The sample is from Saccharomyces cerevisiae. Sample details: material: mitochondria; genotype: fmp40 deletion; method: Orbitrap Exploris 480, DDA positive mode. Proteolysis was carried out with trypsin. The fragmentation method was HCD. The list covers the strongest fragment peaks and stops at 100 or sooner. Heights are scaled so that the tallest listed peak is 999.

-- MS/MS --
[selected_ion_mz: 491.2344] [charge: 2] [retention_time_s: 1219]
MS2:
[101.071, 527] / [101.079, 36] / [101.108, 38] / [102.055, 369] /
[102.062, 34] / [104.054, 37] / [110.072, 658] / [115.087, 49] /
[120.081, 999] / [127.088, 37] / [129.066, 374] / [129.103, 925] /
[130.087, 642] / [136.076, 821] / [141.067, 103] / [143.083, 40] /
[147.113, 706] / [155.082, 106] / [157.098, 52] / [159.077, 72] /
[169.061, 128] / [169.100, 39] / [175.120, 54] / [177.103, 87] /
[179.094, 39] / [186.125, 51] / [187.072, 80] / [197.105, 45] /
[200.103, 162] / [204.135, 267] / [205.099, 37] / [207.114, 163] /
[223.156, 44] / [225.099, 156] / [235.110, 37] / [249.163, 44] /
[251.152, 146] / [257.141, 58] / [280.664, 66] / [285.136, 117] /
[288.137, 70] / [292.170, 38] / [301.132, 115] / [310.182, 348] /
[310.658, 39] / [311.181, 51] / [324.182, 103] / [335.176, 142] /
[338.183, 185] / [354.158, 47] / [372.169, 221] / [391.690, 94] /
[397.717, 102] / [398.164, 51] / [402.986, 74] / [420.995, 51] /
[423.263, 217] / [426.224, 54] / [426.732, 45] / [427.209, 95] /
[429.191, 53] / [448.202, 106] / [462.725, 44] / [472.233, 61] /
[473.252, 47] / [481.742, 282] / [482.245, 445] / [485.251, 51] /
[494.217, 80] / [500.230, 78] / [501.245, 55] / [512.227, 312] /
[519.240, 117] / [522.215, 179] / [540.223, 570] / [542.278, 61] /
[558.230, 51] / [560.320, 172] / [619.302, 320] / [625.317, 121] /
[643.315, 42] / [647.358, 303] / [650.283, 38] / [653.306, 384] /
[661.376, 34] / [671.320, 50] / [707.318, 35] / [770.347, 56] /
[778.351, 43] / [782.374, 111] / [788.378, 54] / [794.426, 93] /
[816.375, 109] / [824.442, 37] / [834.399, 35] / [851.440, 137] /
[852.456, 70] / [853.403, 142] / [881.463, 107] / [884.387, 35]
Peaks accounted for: 147.113 y1+, 204.135 y2+, 335.176 y3+, 482.245 y4+, 619.302 y5+, 782.374 y6+, 391.690 y6++, 853.403 y7+, 427.209 y7++, 462.725 y8++, 129.066 b2+, 200.103 b3+, 500.230 b5+, 129.103 y1-H2O+, 130.087 y1-NH3+, 186.125 y2-H2O+, 101.071 a2+, 472.233 a5+, 115.087 int(AA-CO), 143.083 int(AA), 207.114 int(AY-CO), 235.110 int(AY), 257.141 int(HF-CO), 285.136 int(HF), 301.132 int(YH), 372.169 int(AYH), 448.202 int(YHF), 519.240 int(AYHF), 101.108 K immonium, 104.054 M immonium, 110.072 H immonium, 120.081 F immonium, 136.076 Y immonium
Rank 1: GAAYHFMGK
ID confidence: 99%
Alternative assignments: none in contention
Modified residues: none
Calculated mass: 980.4538 Da
Protein: ATP synthase subunit K, mitochondrial (ATP19, P81451)
Residues: 2-10
Taxon: Saccharomyces cerevisiae
Measured neutral mass: 980.454 Da
Order not shown by the fragments: none